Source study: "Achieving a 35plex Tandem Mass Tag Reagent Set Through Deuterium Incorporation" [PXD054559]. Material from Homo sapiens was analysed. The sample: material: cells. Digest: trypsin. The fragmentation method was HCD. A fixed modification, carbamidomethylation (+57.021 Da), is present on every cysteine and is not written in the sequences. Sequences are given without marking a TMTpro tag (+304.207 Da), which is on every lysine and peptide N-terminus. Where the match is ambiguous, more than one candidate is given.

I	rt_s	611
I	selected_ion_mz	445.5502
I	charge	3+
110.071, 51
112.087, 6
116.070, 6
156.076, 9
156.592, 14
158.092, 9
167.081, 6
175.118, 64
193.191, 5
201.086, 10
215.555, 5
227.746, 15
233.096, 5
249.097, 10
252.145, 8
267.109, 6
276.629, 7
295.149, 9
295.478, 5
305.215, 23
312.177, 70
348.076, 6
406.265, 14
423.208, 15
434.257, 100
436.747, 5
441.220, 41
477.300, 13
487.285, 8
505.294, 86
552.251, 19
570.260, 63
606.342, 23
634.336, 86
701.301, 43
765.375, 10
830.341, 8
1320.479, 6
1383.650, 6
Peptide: EAEMEEHR (99%)
Modifications: only the fixed ones; Elemental formula: C48[13C]7H88N14[15N]2O20S; Calculated mass: 1333.6257 Da; Precursor mass error: +2.3 ppm; Bonds covered: 7 of 7; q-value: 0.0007; Taxon: Homo sapiens; Neutral mass: 1333.629 Da; Order not fixed by the main ion series: none
Peak annotations: [(175.118, "y1"), (312.177, "y2"), (156.592, "y2 2+"), (441.220, "y3"), (570.260, "y4"), (701.301, "y5"), (830.341, "y6"), (434.257, "b1"), (505.294, "b2"), (634.336, "b3"), (765.375, "b4"), (158.092, "y1-NH3"), (295.149, "y2-NH3"), (423.208, "y3-H2O"), (552.251, "y4-H2O"), (276.629, "y4-H2O 2+"), (487.285, "b2-H2O"), (406.265, "a1"), (477.300, "a2"), (606.342, "a3"), (201.086, "int. AE"), (249.097, "int. EH-H2O"), (267.109, "int. EH"), (110.071, "immonium H"), (112.087, "immonium R-NH3"), (305.215, "intact tag")]